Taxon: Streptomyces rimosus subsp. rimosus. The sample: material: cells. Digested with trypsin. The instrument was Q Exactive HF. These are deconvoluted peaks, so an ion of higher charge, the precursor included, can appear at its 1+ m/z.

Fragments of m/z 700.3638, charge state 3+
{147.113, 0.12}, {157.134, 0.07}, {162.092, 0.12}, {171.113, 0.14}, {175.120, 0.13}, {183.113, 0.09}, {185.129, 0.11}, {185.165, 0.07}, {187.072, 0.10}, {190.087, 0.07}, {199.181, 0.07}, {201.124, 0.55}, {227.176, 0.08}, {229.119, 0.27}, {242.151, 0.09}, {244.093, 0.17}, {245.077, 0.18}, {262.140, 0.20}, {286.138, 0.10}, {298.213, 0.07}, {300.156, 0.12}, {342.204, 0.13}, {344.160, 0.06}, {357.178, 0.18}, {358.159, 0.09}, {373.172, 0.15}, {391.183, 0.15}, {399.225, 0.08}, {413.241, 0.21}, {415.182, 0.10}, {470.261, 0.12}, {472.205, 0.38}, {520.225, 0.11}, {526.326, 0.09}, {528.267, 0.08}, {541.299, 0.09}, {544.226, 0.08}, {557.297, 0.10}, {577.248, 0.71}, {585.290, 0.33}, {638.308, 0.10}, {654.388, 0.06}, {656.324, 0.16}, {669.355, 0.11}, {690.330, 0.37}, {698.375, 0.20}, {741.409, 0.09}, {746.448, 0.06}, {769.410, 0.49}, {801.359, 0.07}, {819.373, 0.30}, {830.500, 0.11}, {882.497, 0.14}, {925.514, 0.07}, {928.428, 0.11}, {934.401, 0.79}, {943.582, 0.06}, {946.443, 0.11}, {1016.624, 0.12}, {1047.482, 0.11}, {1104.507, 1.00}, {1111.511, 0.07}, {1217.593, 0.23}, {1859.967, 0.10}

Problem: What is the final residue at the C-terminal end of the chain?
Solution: Lysine (K)

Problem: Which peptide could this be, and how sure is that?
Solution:
* DLQDIIAILGIDELGEEDK | near certain

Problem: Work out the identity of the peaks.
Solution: y1+ at 147.113 | y2+ at 262.140 | y3+ at 391.183 | y4+ at 520.225 | y5+ at 577.248 | y6+ at 690.330 | y7+ at 819.373 | y8+ at 934.401 | y9+ at 1047.482 | y10+ at 1104.507 | y11+ at 1217.593 | b2+ at 229.119 | b3+ at 357.178 | b4+ at 472.205 | b5+ at 585.290 | b6+ at 698.375 | b7+ at 769.410 | b8+ at 882.497 | y3-H2O+ at 373.172 | y7-H2O+ at 801.359 | a2+ at 201.124 | a5+ at 557.297 | internal IA-CO at 157.134 | internal LG at 171.113 | internal IA at 185.129 | internal GE at 187.072 | internal II-CO at 199.181 | internal II at 227.176 | internal LQ at 242.151 | internal QD at 244.093 | internal DE at 245.077 | internal GID at 286.138 | internal IIA at 298.213 | internal ELG at 300.156 | internal DII at 342.204 | internal IDE at 358.159 | internal LGID at 399.225 | internal DIIA at 413.241 | internal GIDE at 415.182 | internal LQDI at 470.261